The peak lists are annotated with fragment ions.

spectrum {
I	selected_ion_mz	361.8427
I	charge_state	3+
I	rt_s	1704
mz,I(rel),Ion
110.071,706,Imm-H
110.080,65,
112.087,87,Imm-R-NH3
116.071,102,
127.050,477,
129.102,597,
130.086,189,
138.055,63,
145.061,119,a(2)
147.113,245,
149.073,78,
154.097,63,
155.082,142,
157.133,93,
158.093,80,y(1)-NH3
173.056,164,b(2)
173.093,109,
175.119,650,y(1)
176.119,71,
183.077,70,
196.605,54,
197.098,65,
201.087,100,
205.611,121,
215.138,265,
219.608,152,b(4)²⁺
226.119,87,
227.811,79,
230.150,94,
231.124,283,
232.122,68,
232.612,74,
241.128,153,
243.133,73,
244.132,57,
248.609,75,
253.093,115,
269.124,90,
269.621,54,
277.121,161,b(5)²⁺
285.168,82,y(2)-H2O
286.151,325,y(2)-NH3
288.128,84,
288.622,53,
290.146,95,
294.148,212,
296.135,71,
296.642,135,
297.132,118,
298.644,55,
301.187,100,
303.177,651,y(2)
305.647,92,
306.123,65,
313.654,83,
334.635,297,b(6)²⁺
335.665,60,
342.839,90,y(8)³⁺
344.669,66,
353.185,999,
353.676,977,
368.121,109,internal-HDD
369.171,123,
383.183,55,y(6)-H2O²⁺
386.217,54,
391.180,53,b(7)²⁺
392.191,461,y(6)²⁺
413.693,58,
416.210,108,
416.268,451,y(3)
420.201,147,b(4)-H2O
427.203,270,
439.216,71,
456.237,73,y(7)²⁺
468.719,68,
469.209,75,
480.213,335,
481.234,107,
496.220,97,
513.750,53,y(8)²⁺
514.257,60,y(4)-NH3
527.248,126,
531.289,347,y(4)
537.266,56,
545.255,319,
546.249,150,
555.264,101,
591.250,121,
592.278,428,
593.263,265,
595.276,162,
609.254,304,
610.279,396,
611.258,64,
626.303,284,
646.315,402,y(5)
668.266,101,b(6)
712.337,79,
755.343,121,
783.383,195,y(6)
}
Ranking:
1. GDKHDDLQR, 99%
Mods: none; Chemical formula: C43H70N16O17; Calculated mass: 1082.5105 Da; Source protein: Replication termination factor 2 (Rtf2, Q99K95); Location: 108-116; Organism: Mus musculus; Stretches of unproven order: none

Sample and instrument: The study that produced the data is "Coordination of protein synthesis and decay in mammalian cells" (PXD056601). Organism: Mus musculus. Enzyme: trypsin. Instrument: Orbitrap Exploris 480 (fragmentation by HCD).